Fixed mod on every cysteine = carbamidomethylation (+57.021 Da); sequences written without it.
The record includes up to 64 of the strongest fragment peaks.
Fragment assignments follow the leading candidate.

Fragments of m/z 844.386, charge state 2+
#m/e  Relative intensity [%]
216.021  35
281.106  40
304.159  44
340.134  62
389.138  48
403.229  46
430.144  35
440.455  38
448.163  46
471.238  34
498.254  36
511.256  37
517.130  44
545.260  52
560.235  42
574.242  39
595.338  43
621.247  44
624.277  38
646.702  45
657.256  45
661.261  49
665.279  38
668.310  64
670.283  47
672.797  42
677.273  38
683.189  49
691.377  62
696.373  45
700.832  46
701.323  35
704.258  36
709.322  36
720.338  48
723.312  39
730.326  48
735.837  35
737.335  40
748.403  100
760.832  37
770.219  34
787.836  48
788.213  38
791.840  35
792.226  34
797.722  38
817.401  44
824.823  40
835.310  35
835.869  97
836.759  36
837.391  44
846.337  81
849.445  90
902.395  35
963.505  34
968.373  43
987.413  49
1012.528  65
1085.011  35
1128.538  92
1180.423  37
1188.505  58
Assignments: y5 = 691.377 | y6 +G = 748.403 | y7 +T = 849.445 | y8 +Y = 1012.528 | y11++ +CID = 700.832 | b3 +WTC = 448.163 | y8-NH3++ = 498.254 | b3-H2O = 430.144 | precursor-NH3++ = 835.869
Sequences that fit:
1) WTCIDYTGQQLFR 99%
Monoisotopic mass: 1686.7824 Da
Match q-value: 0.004
Order not shown by the fragments: W1-T2, I4-D5, Q9-R13

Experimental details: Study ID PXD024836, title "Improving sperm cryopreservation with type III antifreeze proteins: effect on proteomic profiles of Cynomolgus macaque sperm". Experimental condition: organism: Macaca fascicularis; material: sperm. Protease for the digest: trypsin. Note that the instrument was timsTOF Pro.